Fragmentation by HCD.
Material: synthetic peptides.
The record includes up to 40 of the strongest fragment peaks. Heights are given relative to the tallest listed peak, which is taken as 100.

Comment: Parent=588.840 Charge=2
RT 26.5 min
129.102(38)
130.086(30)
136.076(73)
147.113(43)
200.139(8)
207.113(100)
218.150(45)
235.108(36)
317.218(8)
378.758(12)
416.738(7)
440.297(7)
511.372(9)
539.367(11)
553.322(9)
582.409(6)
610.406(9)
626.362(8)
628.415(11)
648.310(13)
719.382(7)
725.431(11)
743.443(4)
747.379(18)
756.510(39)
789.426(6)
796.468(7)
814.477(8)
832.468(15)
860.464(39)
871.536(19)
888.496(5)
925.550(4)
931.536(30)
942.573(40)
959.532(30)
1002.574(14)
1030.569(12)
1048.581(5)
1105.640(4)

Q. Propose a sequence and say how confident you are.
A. AYADARVLVAK (99%)

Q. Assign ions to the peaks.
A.
| m/z | ion |
|---|---|
| 129.102 | y1-H2O |
| 130.086 | y1-NH3 |
| 136.076 | immonium Y |
| 147.113 | y1 |
| 200.139 | y2-H2O |
| 207.113 | a2 |
| 218.150 | y2 |
| 235.108 | b2 |
| 317.218 | y3 |
| 378.758 | y7++ |
| 440.297 | int ARVL |
| 553.322 | y10++ |
| 648.310 | b6 |
| 719.382 | a7 |
| 747.379 | b7 |
| 756.510 | y7 |
| 832.468 | a8 |
| 860.464 | b8 |
| 871.536 | y8 |
| 925.550 | y9-NH3 |
| 931.536 | a9 |
| 942.573 | y9 |
| 959.532 | b9 |
| 1002.574 | a10 |
| 1030.569 | b10 |
| 1105.640 | y10 |

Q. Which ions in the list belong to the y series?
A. y1, y2, y3, y7, y8, y9 and y10.